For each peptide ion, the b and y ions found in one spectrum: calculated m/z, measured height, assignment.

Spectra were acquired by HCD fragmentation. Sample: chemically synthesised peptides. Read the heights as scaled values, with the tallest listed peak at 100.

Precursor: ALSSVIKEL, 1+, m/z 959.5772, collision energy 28
185.128 4.5% <b2+>
261.145 1.6% <y2+>
272.160 5.8% <b3+>
359.193 9.4% <b4+>
389.239 60.6% <y3+>
458.261 77.2% <b5+>
502.324 34.5% <y4+>
571.345 32.1% <b6+>
601.392 3.9% <y5+>
688.424 5.6% <y6+>
699.440 13.3% <b7+>
775.456 10.8% <y7+>
828.483 100.0% <b8+>

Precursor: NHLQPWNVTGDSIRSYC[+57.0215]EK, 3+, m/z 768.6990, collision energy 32
147.113 14.0% <y1+>
252.109 100.0% <b2+>
276.155 5.8% <y2+>
365.193 51.5% <b3+>
436.186 9.7% <y3+>
493.252 38.1% <b4+>
521.753 10.7% <y8++>
658.301 5.5% <y11++>
707.835 6.2% <y12++>
764.857 4.2% <y13++>
776.384 6.6% <b6+>
842.383 6.6% <y6+>
857.896 10.2% <y14++>
890.427 10.7% <b7+>
906.423 75.0% <y15++>
970.452 7.0% <y16++>
1042.499 17.7% <y8+>
1214.547 26.1% <y10+>
1315.595 38.2% <y11+>
1414.663 13.8% <y12+>
1528.706 12.4% <y13+>

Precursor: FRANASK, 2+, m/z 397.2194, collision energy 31
147.113 100.0% <y1+>
234.145 54.2% <y2+>
245.132 13.6% <b4++>
245.635 3.6% <y5++>
280.651 7.7% <b5++>
304.177 16.9% <b2+>
305.182 11.6% <y3+>
375.214 8.3% <b3+>
489.257 92.3% <b4+>
490.262 41.7% <y5+>
646.363 6.7% <y6+>
647.326 90.8% <b6+>

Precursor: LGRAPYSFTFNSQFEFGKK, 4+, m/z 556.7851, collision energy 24
147.113 6.2% <y1+>
171.113 2.8% <b2+>
240.152 2.1% <y4++>
248.156 15.8% <b5++>
329.687 16.9% <b6++>
332.229 4.1% <y3+>
373.203 23.4% <b7++>
378.208 5.2% <y6++>
398.251 5.0% <b4+>
411.208 4.8% <y10+++>
444.891 5.3% <y11+++>
446.737 15.6% <b8++>
479.298 8.1% <y4+>
485.753 5.9% <y8++>
493.914 12.1% <y12+++>
497.261 13.2% <b9++>
522.924 2.7% <y13+++>
542.775 20.3% <y9++>
608.340 10.6% <y5+>
616.309 52.9% <y10++>
627.817 5.2% <b11++>
658.367 21.7% <b6+>
666.833 100.0% <y11++>
671.333 6.2% <b12++>
704.350 23.8% <y18+++>
740.367 49.9% <y12++>
745.399 27.9% <b7+>
755.409 21.5% <y6+>
783.883 47.3% <y13++>
865.415 8.2% <y14++>
883.467 3.1% <y7+>
892.468 9.0% <b8+>
970.499 7.4% <y8+>
993.515 2.4% <b9+>
1084.542 5.4% <y9+>

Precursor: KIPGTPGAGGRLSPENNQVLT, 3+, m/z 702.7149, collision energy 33
120.066 35.4% <y1+>
233.150 96.8% <y2+>
242.186 55.8% <b2+>
326.195 5.1% <b7++>
361.713 5.7% <b8++>
390.224 3.3% <b9++>
496.785 4.7% <b11++>
497.308 24.9% <b5+>
553.327 4.8% <b12++>
596.844 67.3% <b13++>
651.382 14.5% <b7+>
709.891 56.2% <b15++>
766.913 73.5% <b16++>
817.405 41.3% <y7+>
823.934 47.4% <b17++>
887.963 100.0% <b18++>
937.498 43.1% <b19++>

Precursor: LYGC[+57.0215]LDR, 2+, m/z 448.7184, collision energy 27
175.119 5.9% <y1+>
277.155 7.5% <b2+>
282.134 0.6% <y4++>
290.146 1.5% <y2+>
310.645 0.1% <y5++>
334.176 1.3% <b3+>
392.176 4.9% <y6++>
403.230 3.6% <y3+>
494.207 0.1% <b4+>
563.261 5.2% <y4+>
620.282 100.0% <y5+>
783.345 34.5% <y6+>

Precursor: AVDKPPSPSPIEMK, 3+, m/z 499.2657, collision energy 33
147.113 14.6% <y1+>
171.113 24.9% <b2+>
256.147 0.6% <b5++>
278.153 19.2% <y2+>
286.140 2.6% <b3+>
304.674 4.5% <b6++>
309.170 10.2% <y5++>
348.190 0.9% <b7++>
396.716 0.8% <b8++>
401.212 11.4% <y7++>
407.196 6.7% <y3+>
414.235 2.9% <b4+>
444.728 0.9% <y8++>
493.255 8.7% <y9++>
511.287 5.8% <b5+>
520.280 3.7% <y4+>
541.781 100.0% <y10++>
605.829 4.3% <y11++>
608.340 1.2% <b6+>
617.333 35.7% <y5+>
663.342 7.7% <y12++>
695.372 9.7% <b7+>
704.365 10.6% <y6+>
712.876 1.7% <y13++>
801.417 19.2% <y7+>
879.457 0.9% <b9+>
888.450 4.7% <y8+>
985.502 13.4% <y9+>
1082.555 16.1% <y10+>

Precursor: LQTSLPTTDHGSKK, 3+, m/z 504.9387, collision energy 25
147.113 2.5% <y1+>
242.150 30.7% <b2+>
275.208 0.3% <y2+>
278.664 2.1% <y5++>
336.177 0.3% <y6++>
343.198 3.0% <b3+>
362.240 0.2% <y3+>
386.701 0.7% <y7++>
419.261 0.9% <y4+>
430.230 0.6% <b4+>
437.225 0.5% <y8++>
485.751 38.1% <y9++>
542.293 10.3% <y10++>
543.314 0.8% <b5+>
556.320 4.1% <y5+>
576.288 0.2% <b11++>
585.809 12.4% <y11++>
619.804 0.6% <b12++>
636.333 100.0% <y12++>
671.347 1.0% <y6+>
683.852 1.3% <b13++>
700.362 7.4% <y13++>
772.395 1.2% <y7+>
873.442 1.3% <y8+>
970.495 12.6% <y9+>
1083.579 0.4% <y10+>
1170.611 0.3% <y11+>

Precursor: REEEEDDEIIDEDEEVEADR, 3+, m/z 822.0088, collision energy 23
175.119 12.0% <y1+>
290.146 7.8% <y2+>
361.183 35.7% <y3+>
452.170 7.4% <b7++>
490.226 50.1% <y4+>
516.691 18.3% <b8++>
573.233 30.0% <b9++>
589.294 34.9% <y5+>
629.775 35.8% <b10++>
660.284 30.5% <y11++>
687.289 6.0% <b11++>
718.337 38.4% <y6+>
809.324 7.1% <b13++>
847.379 27.8% <y7+>
938.366 19.8% <b15++>
962.406 42.9% <y8+>
1032.375 84.9% <b8+>
1091.449 10.0% <y9+>
1145.454 100.0% <b19++>
1145.459 100.0% <b9+>
1206.476 78.1% <y10+>
1258.543 28.7% <b10+>
1319.560 20.9% <y11+>

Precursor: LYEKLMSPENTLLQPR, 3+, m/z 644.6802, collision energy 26
175.119 3.8% <y1+>
257.161 1.0% <y4++>
272.172 28.8% <y2+>
277.155 16.6% <b2+>
313.703 1.1% <y5++>
364.227 1.4% <y6++>
400.230 28.3% <y3+>
406.197 5.0% <b3+>
481.754 4.3% <b8++>
513.314 100.0% <y4+>
534.292 27.4% <b4+>
534.296 27.4% <y9++>
546.276 4.2% <b9++>
577.812 9.8% <y10++>
603.297 4.8% <b10++>
626.398 46.6% <y5+>
647.376 9.7% <b5+>
653.821 17.6% <b11++>
727.446 22.8% <y6+>
763.922 4.8% <y13++>
766.905 1.8% <b13++>
778.417 21.5% <b6+>
828.443 20.5% <y14++>
841.489 31.1% <y7+>
865.449 29.1% <b7+>
909.975 8.4% <y15++>
970.532 5.3% <y8+>
1067.584 4.9% <y9+>
1091.544 14.3% <b9+>
1154.616 2.6% <y10+>
1205.587 4.5% <b10+>
1306.635 3.8% <b11+>

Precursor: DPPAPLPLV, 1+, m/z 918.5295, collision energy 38
118.086 0.3% <y1+>
213.087 44.1% <b2+>
231.170 20.8% <y2+>
310.140 70.2% <b3+>
328.223 100.0% <y3+>
381.177 48.6% <b4+>
441.307 8.0% <y4+>
478.230 17.7% <b5+>
538.360 4.7% <y5+>
591.314 11.6% <b6+>
609.397 0.7% <y6+>
688.366 0.6% <b7+>
706.450 1.1% <y7+>
801.451 0.8% <b8+>
803.503 4.4% <y8+>